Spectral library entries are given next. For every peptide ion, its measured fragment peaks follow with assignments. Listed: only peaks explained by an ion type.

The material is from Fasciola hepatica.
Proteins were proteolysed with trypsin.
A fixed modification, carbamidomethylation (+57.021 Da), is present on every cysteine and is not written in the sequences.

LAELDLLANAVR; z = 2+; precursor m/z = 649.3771
BEGIN PEAKS
> mz 175.121, rel 154, assignment y1
> mz 314.172, rel 567, assignment b3
> mz 459.265, rel 505, assignment y4
> mz 530.304, rel 768, assignment y5
> mz 542.283, rel 349, assignment b5
> mz 643.384, rel 772, assignment y6
> mz 655.372, rel 307, assignment b6
> mz 756.483, rel 944, assignment y7
> mz 839.488, rel 230, assignment b8
> mz 984.573, rel 789, assignment y9
> mz 1184.661, rel 154, assignment y11
> mz 1297.757, rel 999, assignment p
END PEAKS
Confidence: very strong, 99%

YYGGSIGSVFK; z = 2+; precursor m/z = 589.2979
BEGIN PEAKS
> mz 147.112, rel 32, assignment y1
> mz 299.140, rel 491, assignment a2
> mz 327.139, rel 239, assignment b2
> mz 480.287, rel 36, assignment y4
> mz 510.198, rel 36, assignment b5-18
> mz 537.305, rel 103, assignment y5
> mz 737.421, rel 40, assignment y7
> mz 794.426, rel 98, assignment y8
> mz 851.469, rel 999, assignment y9
> mz 1013.485, rel 36, assignment b10-18
> mz 1014.538, rel 287, assignment y10
> mz 1031.467, rel 24, assignment b10
> mz 1177.593, rel 332, assignment p
END PEAKS
Confidence: very strong, 99%